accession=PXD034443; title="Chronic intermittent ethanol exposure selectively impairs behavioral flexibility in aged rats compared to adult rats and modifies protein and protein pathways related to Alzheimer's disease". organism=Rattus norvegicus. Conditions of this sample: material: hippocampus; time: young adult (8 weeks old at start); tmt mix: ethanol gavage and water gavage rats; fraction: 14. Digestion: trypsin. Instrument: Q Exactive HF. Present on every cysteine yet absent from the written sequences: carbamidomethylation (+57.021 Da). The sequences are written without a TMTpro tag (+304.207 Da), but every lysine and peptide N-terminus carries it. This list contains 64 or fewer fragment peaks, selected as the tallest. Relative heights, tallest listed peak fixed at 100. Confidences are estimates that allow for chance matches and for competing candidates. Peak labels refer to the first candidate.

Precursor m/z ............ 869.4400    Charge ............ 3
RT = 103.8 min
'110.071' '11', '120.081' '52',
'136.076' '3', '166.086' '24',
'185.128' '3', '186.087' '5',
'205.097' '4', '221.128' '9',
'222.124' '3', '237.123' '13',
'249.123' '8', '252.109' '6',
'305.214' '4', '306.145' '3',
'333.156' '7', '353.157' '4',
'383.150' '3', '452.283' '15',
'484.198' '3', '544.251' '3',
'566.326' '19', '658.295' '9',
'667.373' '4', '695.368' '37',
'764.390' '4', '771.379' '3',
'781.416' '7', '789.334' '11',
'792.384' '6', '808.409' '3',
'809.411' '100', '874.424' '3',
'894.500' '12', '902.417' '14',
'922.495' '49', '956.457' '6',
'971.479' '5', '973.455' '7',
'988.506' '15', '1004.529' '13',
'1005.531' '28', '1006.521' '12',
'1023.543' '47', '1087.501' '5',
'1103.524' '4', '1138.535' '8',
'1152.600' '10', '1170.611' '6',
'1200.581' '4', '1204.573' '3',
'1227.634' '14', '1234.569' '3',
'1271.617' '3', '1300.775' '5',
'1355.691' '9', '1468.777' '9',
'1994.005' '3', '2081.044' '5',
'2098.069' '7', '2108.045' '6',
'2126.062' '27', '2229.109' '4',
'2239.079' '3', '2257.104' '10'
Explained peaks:
| m/z | ion |
|---|---|
| 166.086 | y(1) +F |
| 237.123 | y(2) +A |
| 1138.535 | y(10) |
| 792.384 | y(14) 2+ |
| 452.283 | b(1) +F |
| 566.326 | b(2) +N |
| 695.368 | b(3) +E |
| 809.411 | b(4) +N |
| 922.495 | b(5) +I |
| 1023.543 | b(6) +T |
| 1170.611 | b(7) +F |
| 1227.634 | b(8) +G |
| 1355.691 | b(9) +Q |
| 1468.777 | b(10) +L |
| 1006.521 | b(15) 2+ |
| 2126.062 | b(16) +N |
| 2257.104 | b(17) +M |
| 1005.531 | b(6)-H2O |
| 1152.600 | b(7)-H2O |
| 1994.005 | b(15)-H2O |
| 2108.045 | b(16)-H2O |
| 2239.079 | b(17)-H2O |
| 667.373 | a(3) |
| 781.416 | a(4) |
| 894.500 | a(5) |
| 2098.069 | a(16) |
| 2229.109 | a(17) |
| 185.128 | internal LA |
| 186.087 | internal GQ |
| 205.097 | internal FG |
| 221.128 | internal TF-CO |
| 249.123 | internal TF |
| 252.109 | internal HN |
| 306.145 | internal TFG |
| 333.156 | internal FGQ |
| 353.157 | internal THN |
| 383.150 | internal HNM |
| 484.198 | internal THNM |
| 110.071 | H immonium |
| 120.081 | F immonium |
| 305.214 | whole tag |
Likeliest peptide: FNENITFGQLGTFTHNMLAF
Reliability: 99%
Next best: none in contention
Formula: C114[13C]7H177N27[15N]2O33S | Calculated monoisotopic mass: 2605.2960 Da | Precursor mass error: +0.8 ppm | Bonds covered: 15 of 19 | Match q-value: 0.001 | Protein: SBF1/SBF2 domain-containing protein (6430548M08Rikl, A6IZL7) | Taxon: Rattus norvegicus | Measured neutral mass: 2605.298 Da